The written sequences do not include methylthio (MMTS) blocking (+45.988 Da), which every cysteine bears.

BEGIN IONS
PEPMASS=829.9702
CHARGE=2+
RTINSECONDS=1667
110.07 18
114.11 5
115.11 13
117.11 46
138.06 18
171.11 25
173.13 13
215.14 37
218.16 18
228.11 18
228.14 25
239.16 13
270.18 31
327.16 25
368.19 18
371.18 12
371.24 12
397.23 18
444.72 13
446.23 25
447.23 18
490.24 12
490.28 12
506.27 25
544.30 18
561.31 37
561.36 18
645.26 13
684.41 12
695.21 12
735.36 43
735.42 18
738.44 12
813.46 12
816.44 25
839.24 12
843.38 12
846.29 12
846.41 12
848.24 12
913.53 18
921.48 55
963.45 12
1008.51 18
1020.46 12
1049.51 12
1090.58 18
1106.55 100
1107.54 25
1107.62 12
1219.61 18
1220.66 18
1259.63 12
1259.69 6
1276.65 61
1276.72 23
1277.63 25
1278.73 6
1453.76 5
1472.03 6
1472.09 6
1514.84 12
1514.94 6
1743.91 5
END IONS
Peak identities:
561.31  y5+
735.36  y7+
921.48  y9+
1049.51  y10+
1106.55  y11+
1219.61  y12+
1276.65  y13+
270.18  b3+
738.44  b8+
447.23  y4-NH3+
544.30  y5-NH3+
816.44  y8-H2O+
1259.63  y13-NH3+
327.16  int(SPAA)
371.18  int(VSSP)
1107.54  y11+ M+1
1277.63  y13+ M+1
Candidate sequences:
#1 VGLIGLGQSVSSPAAFR, 99%
Modified residues: none
Formula: C74H123N21O22
Precursor error: +6.4 ppm
Matched intensity: 42%
Precursor neutral mass: 1657.926 Da
Residues the ladder does not order: V1-L3, S9-V10, P13-R17

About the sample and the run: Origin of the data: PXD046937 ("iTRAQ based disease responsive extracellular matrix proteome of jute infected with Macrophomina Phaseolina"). The material is from Corchorus olitorius. The study asks how the extracellular matrix (cell wall) proteome of jute seedlings changes over time after infection with the stem rot fungus Macrophomina phaseolina. An uninfected control and samples taken at 24, 48 and 96 hours post infection were labelled with iTRAQ 4-plex, pooled, split by SCX into eight fractions and analysed by LC-MS/MS, with four biological replicates described. Sample details: run type: fraction series; material: seedling extracellular matrix; extract: CaCl2-extracted cell wall proteins; itraq mix: uninfected control (114), Macrophomina phaseolina infected 24 h (115), 48 h (116), 96 h (117); fraction: SCX fraction 8. The enzyme used for digestion was trypsin. The instrument was TripleTOF 6600.